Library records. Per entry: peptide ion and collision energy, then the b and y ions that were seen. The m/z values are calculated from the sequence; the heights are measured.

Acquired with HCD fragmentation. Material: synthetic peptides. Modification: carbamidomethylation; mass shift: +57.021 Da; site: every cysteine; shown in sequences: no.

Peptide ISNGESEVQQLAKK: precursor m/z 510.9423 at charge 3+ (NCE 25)
147.113(15)(y1) 201.123(108)(b2) 275.208(11)(y2) 315.166(4)(b3) 346.245(12)(y3) 358.227(3)(y6++) 407.761(7)(y7++) 459.329(9)(y4)
472.282(3)(y8++) 501.230(3)(b5) 515.798(28)(y9++) 580.320(20)(y10++) 587.388(15)(y5) 608.830(133)(y11++) 665.852(538)(y12++) 692.857(5)(b13++)
709.368(1000)(y13++) 715.446(16)(y6) 717.305(7)(b7) 814.515(13)(y7) 816.373(1)(b8) 943.557(6)(y8) 1030.589(22)(y9) 1072.491(1)(b10)
1216.653(5)(y11)

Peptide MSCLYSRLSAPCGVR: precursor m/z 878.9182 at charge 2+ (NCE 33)
175.119(1000)(y1) 219.080(168)(b2) 379.110(513)(b3) 492.194(170)(b4) 588.292(710)(y5) 633.325(163)(y11++) 659.329(319)(y6) 689.867(138)(y12++)
746.361(372)(y7) 769.882(195)(y13++) 813.398(202)(y14++) 859.445(602)(y8) 898.391(374)(b7) 1098.507(296)(b9) 1169.544(764)(b10) 1582.717(376)(b14)

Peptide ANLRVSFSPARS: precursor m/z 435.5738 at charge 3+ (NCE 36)
106.050(4)(y1) 186.087(94)(b2) 215.624(191)(y4++) 228.140(26)(b4++) 259.140(14)(y5++) 262.151(31)(y2) 299.171(16)(b3) 321.190(7)(b6++)
333.188(213)(y3) 430.241(1000)(y4) 438.240(78)(b8++) 455.272(125)(b4) 503.775(57)(y9++) 517.273(345)(y5) 554.341(39)(b5) 560.317(208)(y10++)
617.339(177)(y11++) 641.373(190)(b6) 664.341(109)(y6) 751.373(81)(y7) 788.441(99)(b7) 850.442(67)(y8) 875.473(18)(b8) 972.526(12)(b9)

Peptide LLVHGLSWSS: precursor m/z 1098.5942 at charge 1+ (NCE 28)
463.303(612)(b4) 520.324(608)(b5) 633.408(1000)(b6) 636.299(104)(y6) 720.440(686)(b7) 773.358(952)(y7) 872.426(266)(y8) 906.520(368)(b8)
993.552(329)(b9)

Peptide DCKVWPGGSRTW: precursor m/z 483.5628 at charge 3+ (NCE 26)
205.097(17)(y1) 275.143(4)(y4++) 276.065(72)(b2) 303.653(10)(y5++) 306.145(8)(y2) 332.164(8)(y6++) 345.157(139)(b5++) 380.690(1000)(y7++)
393.684(55)(b6++) 404.160(66)(b3) 422.195(21)(b7++) 450.705(10)(b8++) 462.246(9)(y3) 473.730(46)(y8++) 503.228(231)(b4) 549.278(44)(y4)
572.272(10)(b10++) 587.312(104)(y10++) 606.299(245)(y5) 622.796(9)(b11++) 663.321(618)(y6) 667.327(15)(y11++) 689.308(252)(b5) 760.374(448)(y7)
946.453(9)(y8)

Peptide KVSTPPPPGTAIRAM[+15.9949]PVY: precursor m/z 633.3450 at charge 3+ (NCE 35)
182.081(682)(y1) 228.171(62)(b2) 257.155(332)(b5++) 281.150(38)(y2) 305.682(512)(b6++) 315.203(35)(b3) 354.208(159)(b7++) 378.202(155)(y3)
402.734(27)(b8++) 416.250(619)(b4) 431.245(24)(b9++) 513.303(1000)(b5) 610.356(165)(b6) 644.840(36)(y12++) 687.399(35)(b14++) 707.409(39)(b7)
760.916(447)(b15++) 858.977(56)(b17++) 861.483(41)(b9) 865.460(62)(y7) 936.497(38)(y8) 1037.545(18)(y9) 1094.566(32)(y10) 1191.619(87)(y11)
1288.672(19)(y12)

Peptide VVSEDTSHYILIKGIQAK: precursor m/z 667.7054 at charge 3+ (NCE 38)
147.113(530)(y1) 199.144(861)(b2) 218.150(449)(y2) 346.208(389)(y3) 459.293(87)(y4) 516.314(1000)(y5) 642.395(204)(y11++) 644.409(834)(y6)
736.435(46)(y13++) 757.493(353)(y7) 793.949(191)(y14++) 870.577(583)(y8) 901.986(477)(y16++) 983.661(516)(y9) 1018.448(63)(b9) 1146.724(410)(y10)
1283.783(76)(y11)

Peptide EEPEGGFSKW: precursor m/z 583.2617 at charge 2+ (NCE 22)
205.097(83)(y1) 259.092(119)(b2) 333.192(23)(y2) 356.145(2)(b3) 420.224(44)(y3) 454.219(1000)(y8++) 485.188(6)(b4) 518.740(7)(y9++)
542.209(4)(b5) 567.293(21)(y4) 599.231(4)(b6) 624.314(25)(y5) 681.336(91)(y6) 746.299(7)(b7) 810.378(26)(y7) 833.331(6)(b8)
907.431(274)(y8) 961.426(23)(b9)